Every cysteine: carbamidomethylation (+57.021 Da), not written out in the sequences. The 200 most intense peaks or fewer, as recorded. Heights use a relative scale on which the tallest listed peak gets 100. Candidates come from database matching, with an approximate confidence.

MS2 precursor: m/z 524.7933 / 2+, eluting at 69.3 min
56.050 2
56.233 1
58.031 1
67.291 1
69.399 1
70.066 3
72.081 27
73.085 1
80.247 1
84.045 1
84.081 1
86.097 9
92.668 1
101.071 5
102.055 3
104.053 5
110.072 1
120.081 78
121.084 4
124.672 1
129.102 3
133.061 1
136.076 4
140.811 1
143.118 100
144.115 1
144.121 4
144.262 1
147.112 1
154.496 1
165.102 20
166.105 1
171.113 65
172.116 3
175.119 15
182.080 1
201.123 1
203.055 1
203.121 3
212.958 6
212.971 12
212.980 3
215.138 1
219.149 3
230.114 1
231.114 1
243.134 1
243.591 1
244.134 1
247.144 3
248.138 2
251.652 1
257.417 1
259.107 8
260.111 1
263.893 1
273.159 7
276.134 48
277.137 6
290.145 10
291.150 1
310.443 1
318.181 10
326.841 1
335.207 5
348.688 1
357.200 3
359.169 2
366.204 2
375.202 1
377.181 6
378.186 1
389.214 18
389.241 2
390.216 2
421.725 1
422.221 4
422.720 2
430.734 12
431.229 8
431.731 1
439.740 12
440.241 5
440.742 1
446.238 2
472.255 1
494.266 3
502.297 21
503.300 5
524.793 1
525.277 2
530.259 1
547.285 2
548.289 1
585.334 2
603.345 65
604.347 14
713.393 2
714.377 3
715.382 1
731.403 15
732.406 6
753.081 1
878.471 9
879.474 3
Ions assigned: imm. V = 72.081, imm. V 13C = 73.085, imm. Q-NH3 = 84.045, imm. L/I = 86.097, imm. Q = 101.071, imm. F = 120.081, imm. F 13C = 121.084, a2 = 143.118, a2 13C = 144.121, b2 = 171.113, b2 13C = 172.116, y1 = 175.119, TL internal = 215.138, VF-CO internal = 219.149, QT internal = 230.114, VF internal = 247.144, FQ-CO internal = 248.138, y4 2+ = 251.652, FQ internal = 276.134, FQ internal 13C = 277.137, y2 = 290.145, y2 13C = 291.150, b3 = 318.181, y6-H2O 2+ = 357.200, FQT-H2O internal = 359.169, y6 2+ = 366.204, VFQ internal = 375.202, FQT internal = 377.181, FQT internal 13C = 378.186, y3 = 389.214, y3 13C = 390.216, y7-H2O 2+ = 430.734, y7-NH3 2+ = 431.229, y7-NH3 2+ 13C = 431.731, y7 2+ = 439.740, y7 2+ 13C = 440.241, y7 2+ 13C2 = 440.742, b4 = 446.238, y4 = 502.297, y4 13C = 503.300, p 2+ = 524.793, b5-NH3 = 530.259, b5 = 547.285, b5 13C = 548.289, y5-H2O = 585.334, y5 = 603.345, y5 13C = 604.347, y6-H2O = 713.393, y6-NH3 = 714.377, y6-NH3 13C = 715.382, y6 = 731.403, y6 13C = 732.406, y7 = 878.471, y7 13C = 879.474
Likeliest peptide: AVFQTLVDR
P(correct): 99%
Could also be: none
Mods: none
Error: +0.7 ppm
Backbone bonds with an ion: 7 of 8
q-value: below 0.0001
Source protein: Elongation factor 1-gamma (CNAG_00417, J9VLI9)
Location: 126-134
Neutral mass: 1047.572 Da

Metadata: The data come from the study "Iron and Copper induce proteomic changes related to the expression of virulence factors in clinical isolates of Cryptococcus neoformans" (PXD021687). Species of origin: Cryptococcus neoformans VNI. Sample details: strain: clinical isolate 2807 (VNI); material: cytoplasmic protein extract of yeast cells; medium: minimal medium. The peptides result from digestion with trypsin. Data were collected on Q Exactive HF.